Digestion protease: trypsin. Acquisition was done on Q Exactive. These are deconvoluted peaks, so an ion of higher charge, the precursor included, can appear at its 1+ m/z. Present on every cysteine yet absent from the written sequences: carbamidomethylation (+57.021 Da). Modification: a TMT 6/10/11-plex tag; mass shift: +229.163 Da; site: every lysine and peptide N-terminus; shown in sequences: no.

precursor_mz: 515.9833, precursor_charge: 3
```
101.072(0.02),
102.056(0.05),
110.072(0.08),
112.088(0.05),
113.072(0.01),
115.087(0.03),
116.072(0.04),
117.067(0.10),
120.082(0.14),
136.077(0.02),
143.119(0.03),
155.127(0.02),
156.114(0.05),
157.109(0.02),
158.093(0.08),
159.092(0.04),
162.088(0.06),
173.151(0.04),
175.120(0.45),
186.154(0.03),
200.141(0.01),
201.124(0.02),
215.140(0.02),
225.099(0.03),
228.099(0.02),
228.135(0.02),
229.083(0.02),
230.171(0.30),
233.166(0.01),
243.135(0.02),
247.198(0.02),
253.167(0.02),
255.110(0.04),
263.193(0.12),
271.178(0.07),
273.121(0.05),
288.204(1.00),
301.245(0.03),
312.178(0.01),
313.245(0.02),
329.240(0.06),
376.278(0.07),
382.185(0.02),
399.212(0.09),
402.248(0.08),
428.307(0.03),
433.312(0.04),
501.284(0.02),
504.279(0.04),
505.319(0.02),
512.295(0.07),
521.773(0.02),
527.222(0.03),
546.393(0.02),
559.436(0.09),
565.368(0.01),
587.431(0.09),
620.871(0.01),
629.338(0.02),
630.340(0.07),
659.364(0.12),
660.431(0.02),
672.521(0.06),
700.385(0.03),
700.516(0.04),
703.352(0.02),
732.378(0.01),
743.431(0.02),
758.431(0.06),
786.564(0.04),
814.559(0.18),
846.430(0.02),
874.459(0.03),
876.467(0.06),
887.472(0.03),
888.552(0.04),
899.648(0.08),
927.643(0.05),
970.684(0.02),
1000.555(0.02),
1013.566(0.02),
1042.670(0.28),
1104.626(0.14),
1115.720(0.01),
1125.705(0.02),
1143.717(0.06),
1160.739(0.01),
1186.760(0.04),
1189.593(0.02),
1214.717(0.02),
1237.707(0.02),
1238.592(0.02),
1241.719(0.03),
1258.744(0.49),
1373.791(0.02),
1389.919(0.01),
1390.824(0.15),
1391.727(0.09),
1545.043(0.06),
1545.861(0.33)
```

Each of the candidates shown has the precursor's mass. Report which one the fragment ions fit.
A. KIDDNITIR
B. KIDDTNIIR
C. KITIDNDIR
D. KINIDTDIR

Pick D, KINIDTDIR. Matched ions (b and y): 6 for A, 6 for B, 7 for C and 11 for D.

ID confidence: 0.99
Marked peaks: 175.120 is y1, 288.204 is y2, 504.279 is y4, 846.430 is y7, 587.431 is b1, 700.516 is b2, 814.559 is b3, 927.643 is b4, 1042.670 is b5, 1143.717 is b6, 1258.744 is b7, 157.109 is y1-H2O, 158.093 is y1-NH3, 271.178 is y2-NH3, 1125.705 is b6-H2O, 1241.719 is b7-NH3, 620.871 is b7-H2O++, 559.436 is a1, 672.521 is a2, 786.564 is a3, 899.648 is a4, 1115.720 is a6, 200.141 is int(IN-CO), 228.135 is int(IN), 112.088 is immonium R-NH3, 230.171 is intact tag